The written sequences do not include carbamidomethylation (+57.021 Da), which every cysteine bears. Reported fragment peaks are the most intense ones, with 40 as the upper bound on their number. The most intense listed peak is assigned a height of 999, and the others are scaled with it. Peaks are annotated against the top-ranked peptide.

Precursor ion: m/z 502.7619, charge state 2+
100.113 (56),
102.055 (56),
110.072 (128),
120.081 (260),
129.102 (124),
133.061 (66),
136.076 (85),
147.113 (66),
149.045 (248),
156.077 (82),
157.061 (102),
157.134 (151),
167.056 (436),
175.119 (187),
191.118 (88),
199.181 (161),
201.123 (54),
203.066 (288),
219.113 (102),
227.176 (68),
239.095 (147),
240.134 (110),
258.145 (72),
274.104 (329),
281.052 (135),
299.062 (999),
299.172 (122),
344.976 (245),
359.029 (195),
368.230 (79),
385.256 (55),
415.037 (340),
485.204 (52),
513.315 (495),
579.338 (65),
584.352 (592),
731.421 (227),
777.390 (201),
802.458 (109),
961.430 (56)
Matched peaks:
ion	m/z
y1+	175.12
y3+	385.26
y5+	513.32
y6+	584.35
y7+	731.42
y8+	802.46
b2+	203.07
b3+	274.10
y3-NH3+	368.23
immonium F	120.08
First choice: SDAFAGAPIR (0.99)
Modifications: none
Calculated mass: 1003.5087 Da
Error: +0.6 ppm
Explained intensity: 35%
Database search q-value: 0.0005
Source protein: Probable acyl-CoA dehydrogenase FadE22 (fadE22, I6X654)
Precursor neutral mass: 1003.509 Da
Residues whose order the peaks leave open: S1-D2, G6-A7, P8-I9

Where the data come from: The study's record names Homo sapiens and Mycobacterium tuberculosis H37Rv. Proof-of-concept study testing whether pulmonary tuberculosis can be diagnosed from exhaled breath condensate (EBC) by detecting Mycobacterium tuberculosis lipids, lipoarabinomannan and proteins. Label-free proteomics compared individual EBCs from smear-positive adult TB patients and culture- or smear-positive children with healthy adults, healthy children and adults with bacterial pneumonia, and followed some children during anti-TB treatment. Recorded for this sample: material: exhaled breath condensate; extract: total protein, trypsin digest. Enzymatic digestion was performed using trypsin. Instrument = Q Exactive HF-X.